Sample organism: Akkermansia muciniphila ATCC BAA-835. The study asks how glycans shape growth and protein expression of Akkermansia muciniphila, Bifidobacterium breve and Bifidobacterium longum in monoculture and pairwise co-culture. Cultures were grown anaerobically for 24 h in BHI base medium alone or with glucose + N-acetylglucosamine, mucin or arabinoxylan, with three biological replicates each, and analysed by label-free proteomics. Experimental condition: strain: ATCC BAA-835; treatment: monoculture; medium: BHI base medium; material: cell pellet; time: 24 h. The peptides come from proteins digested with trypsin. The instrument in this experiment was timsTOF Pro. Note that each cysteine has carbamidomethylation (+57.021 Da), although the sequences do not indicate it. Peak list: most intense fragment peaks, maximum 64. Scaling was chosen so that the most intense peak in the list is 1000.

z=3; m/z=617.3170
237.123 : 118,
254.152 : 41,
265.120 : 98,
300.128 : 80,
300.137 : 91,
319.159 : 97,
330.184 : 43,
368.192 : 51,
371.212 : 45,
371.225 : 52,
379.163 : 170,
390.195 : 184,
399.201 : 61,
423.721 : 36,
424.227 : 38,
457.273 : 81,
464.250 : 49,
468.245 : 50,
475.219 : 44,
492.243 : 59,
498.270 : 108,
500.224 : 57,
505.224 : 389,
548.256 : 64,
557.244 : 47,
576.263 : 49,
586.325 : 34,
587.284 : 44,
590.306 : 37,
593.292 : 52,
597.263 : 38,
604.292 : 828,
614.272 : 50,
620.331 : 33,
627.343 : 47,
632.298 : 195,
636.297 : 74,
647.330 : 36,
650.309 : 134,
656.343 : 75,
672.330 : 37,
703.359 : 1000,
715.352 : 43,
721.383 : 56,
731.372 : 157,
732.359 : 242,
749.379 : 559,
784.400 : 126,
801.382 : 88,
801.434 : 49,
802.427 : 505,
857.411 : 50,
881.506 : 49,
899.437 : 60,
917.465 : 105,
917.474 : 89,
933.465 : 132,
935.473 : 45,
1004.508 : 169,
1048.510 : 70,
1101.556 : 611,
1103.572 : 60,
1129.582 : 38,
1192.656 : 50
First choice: TYNITGVPAMVVVDADGK
Chance of being right: 99%
Alternative assignments: -
Mods: none | Calculated monoisotopic mass: 1848.9292 Da | Mass error: +0.0 ppm | Bond coverage: 14 of 17 | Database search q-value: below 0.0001 | Source protein: Thioredoxin domain-containing protein (Amuc_2057, B2UP96) | Protein positions: 119-136 | Species: Akkermansia muciniphila | Order taken from the database: T1-Y2, D16-K18
Annotation: a2 = 237.123, b2 = 265.120, internal PAM = 300.137, y3 = 319.159, internal MVV = 330.184, internal ITGV = 371.225, b3 = 379.163, y4 = 390.195, a4 = 464.250, b4-NH3 = 475.219, b4 = 492.243, internal PAMVV = 498.270, y5 = 505.224, b5-NH3 = 576.263, b5 = 593.292, y6 = 604.292, b6-H2O = 632.298, b6 = 650.309, y7 = 703.359, a7 = 721.383, b7-H2O = 731.372, b7-NH3 = 732.359, b7 = 749.379, y16-H2O++ = 784.400, y8 = 802.427, b9 = 917.474, y9 = 933.465, y10 = 1004.508, b10 = 1048.510, y11 = 1101.556